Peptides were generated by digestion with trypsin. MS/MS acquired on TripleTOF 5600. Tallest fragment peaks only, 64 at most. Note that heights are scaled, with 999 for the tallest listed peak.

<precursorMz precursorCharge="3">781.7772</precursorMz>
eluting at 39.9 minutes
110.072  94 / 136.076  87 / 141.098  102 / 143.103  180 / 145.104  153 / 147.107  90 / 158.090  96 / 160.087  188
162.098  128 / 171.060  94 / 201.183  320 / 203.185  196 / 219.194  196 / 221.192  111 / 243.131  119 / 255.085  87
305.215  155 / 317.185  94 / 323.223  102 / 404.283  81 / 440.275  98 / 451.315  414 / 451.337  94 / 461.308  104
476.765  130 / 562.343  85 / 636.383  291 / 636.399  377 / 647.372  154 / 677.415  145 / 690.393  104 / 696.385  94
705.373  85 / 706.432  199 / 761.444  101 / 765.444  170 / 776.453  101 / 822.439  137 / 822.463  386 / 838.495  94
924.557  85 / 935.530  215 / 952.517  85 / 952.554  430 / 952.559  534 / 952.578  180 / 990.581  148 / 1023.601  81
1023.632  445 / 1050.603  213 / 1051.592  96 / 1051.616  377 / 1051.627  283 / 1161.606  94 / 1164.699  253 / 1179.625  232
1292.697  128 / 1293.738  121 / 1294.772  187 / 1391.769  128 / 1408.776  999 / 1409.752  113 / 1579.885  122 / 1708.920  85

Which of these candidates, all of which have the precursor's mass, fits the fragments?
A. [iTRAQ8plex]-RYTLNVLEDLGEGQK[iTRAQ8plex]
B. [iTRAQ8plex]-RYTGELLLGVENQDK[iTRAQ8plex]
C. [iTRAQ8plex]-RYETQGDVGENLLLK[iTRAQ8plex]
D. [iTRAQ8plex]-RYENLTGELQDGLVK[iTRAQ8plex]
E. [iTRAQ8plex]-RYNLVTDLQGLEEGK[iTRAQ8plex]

A ([iTRAQ8plex]-RYTLNVLEDLGEGQK[iTRAQ8plex]).

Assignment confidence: firm, 99%
Identified fragments:
| m/z | ion |
|---|---|
| 1408.776 | b9 |
| 952.554 | b5 |
| 451.315 | y1 |
| 822.463 | y5 |
| 636.399 | y3 |
| 1051.616 | b6 |
| 1164.699 | b7 |
| 1179.625 | y8 |
| 935.530 | y6 |
| 765.444 | y4 |
| 647.372 | b8²⁺ |
| 1292.697 | y9 |
| 1391.769 | y10 |
| 1293.738 | b8 |
| 461.308 | b1 |
| 761.444 | b10²⁺ |
| 696.385 | y10²⁺ |
| 838.495 | b4 |
| 1161.606 | y8-H2O |
| 136.076 | immonium Y |
| 924.557 | a5 |
| 562.343 | y2-NH3 |